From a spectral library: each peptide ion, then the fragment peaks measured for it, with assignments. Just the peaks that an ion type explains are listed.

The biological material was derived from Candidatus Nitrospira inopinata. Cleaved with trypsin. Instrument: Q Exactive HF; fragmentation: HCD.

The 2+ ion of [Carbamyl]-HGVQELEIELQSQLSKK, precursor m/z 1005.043
153.077  0.30 (a1)
181.073  0.34 (b1)
216.135  0.29 (SK internal)
238.094  0.51 (b2)
309.168  0.24 (a3)
337.163  0.46 (b3)
362.241  0.34 (y3)
448.195  0.64 (b4-NH3)
475.326  0.22 (y4)
577.238  1.00 (b5-NH3)
690.321  0.44 (b6-NH3)
690.414  0.43 (y6)
818.476  0.24 (y7)
819.364  0.65 (b7-NH3)
931.561  0.38 (y8)
996.528  0.65 (prec-NH3++)
1060.603  0.60 (y9)
1061.503  0.25 (b9-NH3)
1173.687  0.60 (y10)
1302.735  0.63 (y11)
1415.816  0.56 (y12)
1544.859  0.45 (y13)
1672.915  0.31 (y14)
1829.018  0.24 (y16)
Posterior probability: 0.90

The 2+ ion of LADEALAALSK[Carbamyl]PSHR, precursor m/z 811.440
175.119  0.65 (y1)
185.129  0.25 (b2)
245.078  0.20 (DE internal)
300.156  0.37 (b3)
316.115  0.64 (ADE internal)
387.152  0.34 (ADEA internal)
429.199  0.28 (b4)
472.242  0.17 (a5)
496.264  0.94 (y4)
500.236  0.56 (b5)
613.321  0.17 (b6)
653.353  0.45 (y12-NH3++)
667.366  0.25 (y5)
684.358  0.20 (b7)
754.397  0.71 (y6)
867.481  0.59 (y7)
921.492  0.16 (y8-NH3)
938.518  0.85 (y8)
992.529  0.23 (y9-NH3)
1009.556  1.00 (y9)
1122.639  0.51 (y10)
1193.677  0.18 (y11)
Posterior probability: 0.90

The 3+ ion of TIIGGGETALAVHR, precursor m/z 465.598
102.056  0.07 (Imm-E)
110.072  0.14 (Imm-H)
175.119  0.32 (y1)
187.145  1.00 (a2)
215.140  0.25 (b2)
312.178  0.11 (y2)
411.247  0.11 (y3)
482.285  0.24 (y4)
534.285  0.09 (y11++)
595.369  0.22 (y5)
666.405  0.16 (y6)
767.453  0.19 (y7)
1067.561  0.14 (y11)
Posterior probability: 0.99